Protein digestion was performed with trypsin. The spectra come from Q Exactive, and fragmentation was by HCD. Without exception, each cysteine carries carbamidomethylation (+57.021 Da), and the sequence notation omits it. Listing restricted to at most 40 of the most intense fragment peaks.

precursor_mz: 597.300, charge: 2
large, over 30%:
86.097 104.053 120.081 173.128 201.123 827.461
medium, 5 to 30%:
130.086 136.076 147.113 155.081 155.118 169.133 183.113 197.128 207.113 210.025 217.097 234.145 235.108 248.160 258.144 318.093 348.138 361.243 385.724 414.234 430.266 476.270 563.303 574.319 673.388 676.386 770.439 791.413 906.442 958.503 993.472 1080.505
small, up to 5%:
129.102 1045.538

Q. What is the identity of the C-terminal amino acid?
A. Residue: lysine (K).

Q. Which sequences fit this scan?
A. LSSDDLSDLTK
Chance of being right: 99%

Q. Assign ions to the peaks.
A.
* 147.113 = y1
* 248.160 = y2
* 361.243 = y3
* 476.270 = y4
* 563.303 = y5
* 676.386 = y6
* 791.413 = y7
* 906.442 = y8
* 993.472 = y9
* 1080.505 = y10
* 201.123 = b2
* 129.102 = y1-H2O
* 130.086 = y1-NH3
* 183.113 = b2-H2O
* 173.128 = a2
* 318.093 = internal-SDD
* 86.097 = imm(L/I)

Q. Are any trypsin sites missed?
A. Zero missed sites.

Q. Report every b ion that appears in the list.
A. b2.

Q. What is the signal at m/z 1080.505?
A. At m/z 1080.505 the ion is y10, which denotes the last 10 residues (SSDDLSDLTK), charge 1+.

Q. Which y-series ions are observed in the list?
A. y1, y2, y3, y4, y5, y6, y7, y8, y9 and y10.